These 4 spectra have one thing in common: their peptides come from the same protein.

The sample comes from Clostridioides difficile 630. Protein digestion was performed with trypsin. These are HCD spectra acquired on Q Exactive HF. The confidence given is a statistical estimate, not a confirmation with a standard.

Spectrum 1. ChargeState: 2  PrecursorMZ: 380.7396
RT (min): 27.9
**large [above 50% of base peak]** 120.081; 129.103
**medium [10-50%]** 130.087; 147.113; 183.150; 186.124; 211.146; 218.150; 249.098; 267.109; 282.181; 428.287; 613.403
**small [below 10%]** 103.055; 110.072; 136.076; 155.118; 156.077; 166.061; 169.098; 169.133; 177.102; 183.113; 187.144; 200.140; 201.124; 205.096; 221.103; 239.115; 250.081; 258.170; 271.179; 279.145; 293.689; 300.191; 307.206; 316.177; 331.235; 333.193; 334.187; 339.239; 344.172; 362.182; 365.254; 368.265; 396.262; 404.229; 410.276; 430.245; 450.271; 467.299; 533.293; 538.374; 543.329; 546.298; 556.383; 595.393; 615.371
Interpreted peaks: {"147.113": "y(1) +K", "218.150": "y(2) +A", "331.235": "y(3) +I", "428.287": "y(4) +P", "556.383": "y(5) +K", "613.403": "y(6) +G", "307.206": "y(6)(2+)", "205.096": "b(2) +FG", "333.193": "b(3) +K", "430.245": "b(4) +P", "543.329": "b(5) +I", "129.103": "y(1)-H2O", "130.087": "y(1)-NH3", "200.140": "y(2)-H2O", "201.124": "y(2)-NH3", "410.276": "y(4)-H2O", "177.102": "a(2)", "183.150": "PI-CO internal", "186.124": "GK internal", "211.146": "PI internal", "282.181": "PIA internal", "339.239": "KPI internal", "396.262": "GKPI internal", "120.081": "imm(F)"}
Assignment: FGKPIAK (confident, 99%)

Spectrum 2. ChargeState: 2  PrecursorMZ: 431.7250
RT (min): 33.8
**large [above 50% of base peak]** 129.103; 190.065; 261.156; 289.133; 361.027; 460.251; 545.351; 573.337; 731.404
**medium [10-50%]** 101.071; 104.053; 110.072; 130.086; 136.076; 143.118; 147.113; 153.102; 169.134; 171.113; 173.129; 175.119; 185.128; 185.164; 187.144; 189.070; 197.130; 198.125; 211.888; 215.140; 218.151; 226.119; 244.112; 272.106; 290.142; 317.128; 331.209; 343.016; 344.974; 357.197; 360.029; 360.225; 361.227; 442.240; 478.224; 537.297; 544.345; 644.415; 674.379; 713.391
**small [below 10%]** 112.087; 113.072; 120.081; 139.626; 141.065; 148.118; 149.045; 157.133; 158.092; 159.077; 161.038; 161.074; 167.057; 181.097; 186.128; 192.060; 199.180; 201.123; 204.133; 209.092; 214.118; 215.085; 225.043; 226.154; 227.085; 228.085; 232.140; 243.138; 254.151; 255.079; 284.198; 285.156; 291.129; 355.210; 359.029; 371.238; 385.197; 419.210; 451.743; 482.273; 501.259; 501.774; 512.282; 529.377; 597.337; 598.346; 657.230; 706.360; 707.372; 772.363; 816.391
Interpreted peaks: {"175.119": "y(1) +R", "232.140": "y(2) +G", "331.209": "y(3) +V", "460.251": "y(4) +E", "573.337": "y(5) +L", "674.379": "y(6) +T", "731.404": "y(7) +G", "189.070": "b(2) +MG", "158.092": "y(1)-NH3", "442.240": "y(4)-H2O", "713.391": "y(7)-H2O", "357.197": "y(7)-H2O(2+)", "272.106": "b(3)-H2O", "161.074": "a(2)", "104.053": "imm(M)", "112.087": "imm(R-NH3)"}
Assignment: MGTLEVGR (confident, 99%)

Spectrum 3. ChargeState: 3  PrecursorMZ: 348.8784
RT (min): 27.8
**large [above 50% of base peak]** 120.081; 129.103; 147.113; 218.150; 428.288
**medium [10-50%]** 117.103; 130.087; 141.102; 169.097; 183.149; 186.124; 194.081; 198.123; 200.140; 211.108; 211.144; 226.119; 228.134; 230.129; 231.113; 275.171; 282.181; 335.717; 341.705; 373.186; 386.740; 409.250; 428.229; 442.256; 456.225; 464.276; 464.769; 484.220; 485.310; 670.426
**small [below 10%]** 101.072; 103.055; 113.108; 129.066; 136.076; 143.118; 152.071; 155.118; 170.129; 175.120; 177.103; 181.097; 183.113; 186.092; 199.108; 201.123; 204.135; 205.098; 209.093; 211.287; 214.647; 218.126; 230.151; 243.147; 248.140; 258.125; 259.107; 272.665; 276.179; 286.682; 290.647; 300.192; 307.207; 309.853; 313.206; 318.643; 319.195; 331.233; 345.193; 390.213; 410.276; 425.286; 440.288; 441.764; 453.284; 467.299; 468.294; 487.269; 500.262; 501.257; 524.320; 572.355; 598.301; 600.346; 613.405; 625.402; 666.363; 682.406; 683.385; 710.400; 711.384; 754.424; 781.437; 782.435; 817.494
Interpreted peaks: {"147.113": "y(1) +K", "218.150": "y(2) +A", "331.233": "y(3) +I", "428.288": "y(4) +P", "214.647": "y(4)(2+)", "613.405": "y(5) +K(cam)", "307.207": "y(5)(2+)", "670.426": "y(6) +G", "335.717": "y(6)(2+)", "817.494": "y(7) +F", "409.250": "y(7)(2+)", "228.134": "b(2) +VQ", "129.103": "y(1)-H2O", "130.087": "y(1)-NH3", "201.123": "y(2)-NH3", "410.276": "y(4)-H2O", "464.769": "y(8)-NH3(2+)", "211.108": "b(2)-NH3", "200.140": "a(2)", "282.181": "PIA internal", "390.213": "FGK(cam) internal", "453.284": "GK(cam)PI internal", "467.299": "K(cam)PIA internal", "487.269": "FGK(cam)P internal", "101.072": "imm(Q)", "120.081": "imm(F)"}
Assignment: VQFGK(cam)PIAK (fairly confident, 90%)

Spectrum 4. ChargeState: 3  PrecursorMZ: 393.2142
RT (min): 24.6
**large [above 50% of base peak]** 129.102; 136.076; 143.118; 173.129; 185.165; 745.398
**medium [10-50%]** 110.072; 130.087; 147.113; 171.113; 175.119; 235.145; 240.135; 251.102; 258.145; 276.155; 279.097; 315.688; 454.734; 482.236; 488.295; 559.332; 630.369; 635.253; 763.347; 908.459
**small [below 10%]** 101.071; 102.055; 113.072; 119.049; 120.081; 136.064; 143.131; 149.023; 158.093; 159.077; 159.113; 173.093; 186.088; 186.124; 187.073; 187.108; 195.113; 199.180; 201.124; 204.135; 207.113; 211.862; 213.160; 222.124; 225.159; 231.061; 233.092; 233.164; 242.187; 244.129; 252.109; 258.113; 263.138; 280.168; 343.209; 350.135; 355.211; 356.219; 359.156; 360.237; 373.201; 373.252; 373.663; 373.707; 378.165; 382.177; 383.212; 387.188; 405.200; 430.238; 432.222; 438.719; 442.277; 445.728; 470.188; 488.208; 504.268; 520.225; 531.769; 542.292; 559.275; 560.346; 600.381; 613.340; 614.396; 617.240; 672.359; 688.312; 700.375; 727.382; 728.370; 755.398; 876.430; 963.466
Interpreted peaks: {"175.119": "y(1) +R", "360.237": "y(2) +K(cam)", "488.295": "y(3) +Q", "559.332": "y(4) +A", "280.168": "y(4)(2+)", "630.369": "y(5) +A", "315.688": "y(5)(2+)", "745.398": "y(6) +D", "373.201": "y(6)(2+)", "908.459": "y(7) +Y", "454.734": "y(7)(2+)", "504.268": "y(8)(2+) +V", "171.113": "b(2) +GL", "158.093": "y(1)-NH3", "343.209": "y(2)-NH3", "613.340": "y(5)-NH3", "727.382": "y(6)-H2O", "728.370": "y(6)-NH3", "445.728": "y(7)-H2O(2+)", "143.118": "a(2)", "242.187": "a(3)", "350.135": "YDA internal", "378.165": "VYD internal", "101.071": "imm(Q)", "136.076": "imm(Y)"}
Assignment: GLVYDAAQK(cam)R (fairly confident, 90%)

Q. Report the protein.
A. Acyl-CoA dehydrogenase, short-chain specific (acdB, Q188I5).

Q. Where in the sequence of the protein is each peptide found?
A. MGTLEVGR (234-241), VQFGKPIAK (267-275), FGKPIAK (269-275), GLVYDAAQKR (295-304).

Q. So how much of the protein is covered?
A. They cover 7% of the protein, 27 of its 377 residues.